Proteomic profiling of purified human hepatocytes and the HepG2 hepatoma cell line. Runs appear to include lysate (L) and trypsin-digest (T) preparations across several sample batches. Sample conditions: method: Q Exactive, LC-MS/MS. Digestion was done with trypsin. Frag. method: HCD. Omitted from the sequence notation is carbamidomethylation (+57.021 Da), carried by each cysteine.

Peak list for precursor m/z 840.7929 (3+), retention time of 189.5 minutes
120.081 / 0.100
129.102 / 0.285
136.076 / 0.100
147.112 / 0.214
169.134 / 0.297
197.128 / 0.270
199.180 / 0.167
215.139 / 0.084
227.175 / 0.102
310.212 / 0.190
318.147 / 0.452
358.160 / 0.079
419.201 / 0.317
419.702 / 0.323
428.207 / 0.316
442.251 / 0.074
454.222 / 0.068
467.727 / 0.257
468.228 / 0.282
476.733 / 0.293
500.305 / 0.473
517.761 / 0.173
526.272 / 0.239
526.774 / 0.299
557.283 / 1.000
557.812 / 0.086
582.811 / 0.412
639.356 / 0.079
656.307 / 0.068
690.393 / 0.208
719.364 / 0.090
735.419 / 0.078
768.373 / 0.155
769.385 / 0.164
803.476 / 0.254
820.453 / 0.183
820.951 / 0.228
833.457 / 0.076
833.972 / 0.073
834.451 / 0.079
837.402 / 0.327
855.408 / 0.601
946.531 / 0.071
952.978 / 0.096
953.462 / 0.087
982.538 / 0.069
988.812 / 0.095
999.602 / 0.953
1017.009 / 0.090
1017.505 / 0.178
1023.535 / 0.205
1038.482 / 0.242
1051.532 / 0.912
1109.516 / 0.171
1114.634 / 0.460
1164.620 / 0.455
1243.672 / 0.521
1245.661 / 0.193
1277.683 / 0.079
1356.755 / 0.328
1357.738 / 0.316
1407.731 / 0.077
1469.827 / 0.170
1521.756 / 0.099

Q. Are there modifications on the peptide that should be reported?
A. No modification to report.

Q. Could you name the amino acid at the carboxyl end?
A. Lysine (K)

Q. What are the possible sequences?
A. RWVDPNSPVLLEDPVLCALAKK
Conf.: 0.90

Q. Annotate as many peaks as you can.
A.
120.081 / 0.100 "?"
129.102 / 0.285 "y_1-H2O"
136.076 / 0.100 "?"
147.112 / 0.214 "y_1"
169.134 / 0.297 "int(PV-CO)"
197.128 / 0.270 "int(PV)"
199.180 / 0.167 "int(LL-CO)"
215.139 / 0.084 "?"
227.175 / 0.102 "int(LL)"
310.212 / 0.190 "int(PVL)"
318.147 / 0.452 "?"
358.160 / 0.079 "int(LED)"
419.201 / 0.317 "b_7-H2O²⁺"
419.702 / 0.323 "b_7-NH3²⁺"
428.207 / 0.316 "b_7²⁺"
442.251 / 0.074 "b_3"
454.222 / 0.068 "?"
467.727 / 0.257 "b_8-H2O²⁺"
468.228 / 0.282 "b_8-NH3²⁺"
476.733 / 0.293 "b_8²⁺"
500.305 / 0.473 "y_9²⁺"
517.761 / 0.173 "b_9-NH3²⁺"
526.272 / 0.239 "b_9²⁺"
526.774 / 0.299 "b_9²⁺ M+1"
557.283 / 1.000 "b_4"
557.812 / 0.086 "y_10²⁺"
582.811 / 0.412 "b_10²⁺"
639.356 / 0.079 "b_11²⁺"
656.307 / 0.068 "?"
690.393 / 0.208 "y_6"
719.364 / 0.090 "?"
735.419 / 0.078 "y_13²⁺"
768.373 / 0.155 "b_6"
769.385 / 0.164 "?"
803.476 / 0.254 "y_7"
820.453 / 0.183 "?"
820.951 / 0.228 "?"
833.457 / 0.076 "?"
833.972 / 0.073 "?"
834.451 / 0.079 "?"
837.402 / 0.327 "b_7-H2O"
855.408 / 0.601 "b_7"
946.531 / 0.071 "?"
952.978 / 0.096 "?"
953.462 / 0.087 "?"
982.538 / 0.069 "y_18²⁺"
988.812 / 0.095 "?"
999.602 / 0.953 "y_9"
1017.009 / 0.090 "?"
1017.505 / 0.178 "?"
1023.535 / 0.205 "a_9"
1038.482 / 0.242 "?"
1051.532 / 0.912 "b_9"
1109.516 / 0.171 "?"
1114.634 / 0.460 "y_10"
1164.620 / 0.455 "b_10"
1243.672 / 0.521 "y_11"
1245.661 / 0.193 "?"
1277.683 / 0.079 "b_11"
1356.755 / 0.328 "y_12"
1357.738 / 0.316 "?"
1407.731 / 0.077 "?"
1469.827 / 0.170 "y_13"
1521.756 / 0.099 "b_13"